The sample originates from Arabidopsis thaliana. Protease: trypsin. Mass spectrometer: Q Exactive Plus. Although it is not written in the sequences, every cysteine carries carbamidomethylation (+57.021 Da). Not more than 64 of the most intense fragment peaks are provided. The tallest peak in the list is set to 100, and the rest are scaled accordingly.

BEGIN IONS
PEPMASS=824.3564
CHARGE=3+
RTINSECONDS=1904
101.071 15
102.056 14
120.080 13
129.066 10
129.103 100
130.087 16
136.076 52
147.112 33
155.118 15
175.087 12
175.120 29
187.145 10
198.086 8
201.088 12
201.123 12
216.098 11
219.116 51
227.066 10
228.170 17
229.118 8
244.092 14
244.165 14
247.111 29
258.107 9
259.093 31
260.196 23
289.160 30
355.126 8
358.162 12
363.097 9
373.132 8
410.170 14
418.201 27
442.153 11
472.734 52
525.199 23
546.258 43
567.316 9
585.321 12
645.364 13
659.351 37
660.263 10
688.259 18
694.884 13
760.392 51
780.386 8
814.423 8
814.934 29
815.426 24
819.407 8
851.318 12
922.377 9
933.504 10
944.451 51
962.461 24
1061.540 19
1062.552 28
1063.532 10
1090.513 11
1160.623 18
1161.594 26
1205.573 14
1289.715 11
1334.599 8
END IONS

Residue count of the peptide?
It has 20 residues.

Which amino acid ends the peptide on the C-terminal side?
R, arginine.

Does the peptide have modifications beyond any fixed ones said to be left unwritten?
Yes, the peptide is modified: oxidation on M1 and oxidation on W14.

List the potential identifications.
M(+15.99)VYDYYASGAEDQW(+15.99)TLQENR
Probability correct: 90%

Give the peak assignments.
y7-H2O++ (472.734) | imm(Y) (136.076) | y6 (760.392) | y7-H2O (944.451) | a2 (219.116) | y4 (546.258) | y5 (659.351) | y2 (289.160) | b2 (247.111) | y1 (175.120) | y3 (418.201) | y7 (962.461) | b4 (525.199) | b5 (688.259) | imm(Q) (101.071) | DQ internal (244.092) | b3 (410.170) | imm(E) (102.056) | y9 (1205.573) | b6 (851.318) | y3-NH3++ (201.088) | ASG internal (216.098) | y8 (1090.513) | a5 (660.263) | GA internal (129.066) | QE internal (258.107) | b7 (922.377) | y10 (1334.599) | EDQ-H2O internal (355.126) | ASG-H2O internal (198.086) | EDQ internal (373.132)

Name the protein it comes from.
Glycolate oxidase 1 (GLO1, Q9LRR9), residues 20 to 39 (shared; other genes: 8).

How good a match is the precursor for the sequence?
The mass error is +3.7 ppm, as the calculated m/z is 824.3534.